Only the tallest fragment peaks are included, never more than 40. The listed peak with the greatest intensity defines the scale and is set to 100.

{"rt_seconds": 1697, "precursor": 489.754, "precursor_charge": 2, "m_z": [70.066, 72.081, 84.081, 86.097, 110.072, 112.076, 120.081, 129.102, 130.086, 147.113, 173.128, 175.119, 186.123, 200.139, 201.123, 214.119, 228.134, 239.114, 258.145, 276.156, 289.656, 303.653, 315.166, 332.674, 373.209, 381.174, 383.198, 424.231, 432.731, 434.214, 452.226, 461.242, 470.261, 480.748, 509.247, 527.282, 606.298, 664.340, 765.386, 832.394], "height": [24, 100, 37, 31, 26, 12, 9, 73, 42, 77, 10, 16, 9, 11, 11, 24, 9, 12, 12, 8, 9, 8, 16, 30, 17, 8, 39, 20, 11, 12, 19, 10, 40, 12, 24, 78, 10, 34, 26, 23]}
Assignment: GGVTHGPPEK
Confidence: very strong
Modifications: none
Theoretical neutral mass: 977.4930 Da
Share of listed intensity explained: 90%
Cleavages seen: 9 of 9
Species: Bos taurus
Termini: one end was not made by the enzyme
Residues whose order the peaks leave open: none
Ions assigned: immonium P = 70.066, immonium V = 72.081, immonium K-NH3 = 84.081, immonium H = 110.072, y1-H2O = 129.102, y1-NH3 = 130.086, y1 = 147.113, internal VT-CO = 173.128, a3 = 186.123, internal VT = 201.123, b3 = 214.119, internal TH = 239.114, y2-H2O = 258.145, y2 = 276.156, b7²⁺ = 303.653, b4 = 315.166, y6²⁺ = 332.674, y3 = 373.209, internal GPPE = 381.174, y7²⁺ = 383.198, a5 = 424.231, y8²⁺ = 432.731, b5-H2O = 434.214, b5 = 452.226, y9²⁺ = 461.242, y4 = 470.261, prec-H2O²⁺ = 480.748, b6 = 509.247, y5 = 527.282, b7 = 606.298, y6 = 664.340, y7 = 765.386, b9 = 832.394

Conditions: Organism: Bos taurus. Sample conditions: strain: German Holstein; material: kidney cortex and medulla; medium: total mixed ration, 15% crude protein. Peptides were generated by digestion with trypsin. Instrument = Q Exactive HF.